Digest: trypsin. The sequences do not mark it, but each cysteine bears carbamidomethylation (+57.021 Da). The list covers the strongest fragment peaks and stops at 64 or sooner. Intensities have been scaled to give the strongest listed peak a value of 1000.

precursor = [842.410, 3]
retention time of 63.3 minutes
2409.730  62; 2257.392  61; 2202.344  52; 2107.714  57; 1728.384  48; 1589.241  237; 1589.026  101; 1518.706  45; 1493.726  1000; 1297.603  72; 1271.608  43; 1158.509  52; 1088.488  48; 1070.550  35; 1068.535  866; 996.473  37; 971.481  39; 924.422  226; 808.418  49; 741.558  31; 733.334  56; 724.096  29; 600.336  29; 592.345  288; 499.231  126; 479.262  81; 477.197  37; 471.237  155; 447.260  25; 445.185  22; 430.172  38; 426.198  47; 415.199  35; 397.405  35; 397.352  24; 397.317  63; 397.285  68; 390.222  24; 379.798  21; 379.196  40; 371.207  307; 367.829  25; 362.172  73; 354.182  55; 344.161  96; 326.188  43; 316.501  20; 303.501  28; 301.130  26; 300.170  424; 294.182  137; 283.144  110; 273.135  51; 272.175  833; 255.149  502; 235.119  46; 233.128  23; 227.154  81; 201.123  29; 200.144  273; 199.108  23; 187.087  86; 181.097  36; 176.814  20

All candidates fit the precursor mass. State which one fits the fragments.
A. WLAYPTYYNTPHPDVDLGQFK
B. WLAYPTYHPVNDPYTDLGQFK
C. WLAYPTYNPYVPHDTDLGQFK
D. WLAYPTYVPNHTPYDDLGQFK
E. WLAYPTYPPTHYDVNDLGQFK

(B)
Matches among the b and y ions: 6 for A, 11 for B, 7 for C, 6 for D and 6 for E.

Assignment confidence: 99%
Explained peaks:
181.10,int. PT-H2O
199.11,int. PT
235.12,int. HP
272.18,a2
273.14,int. YH-CO
294.18,y2
300.17,b2
301.13,int. YH
344.16,int. YPT-H2O
362.17,int. YPT
371.21,b3
426.20,int. PVND
477.20,int. DPYT
479.26,y4
499.23,int. PTYH
592.35,y5
808.42,y7
971.48,y8
996.47,y17(2+)
1068.54,y9
1297.60,y11
1493.73,y13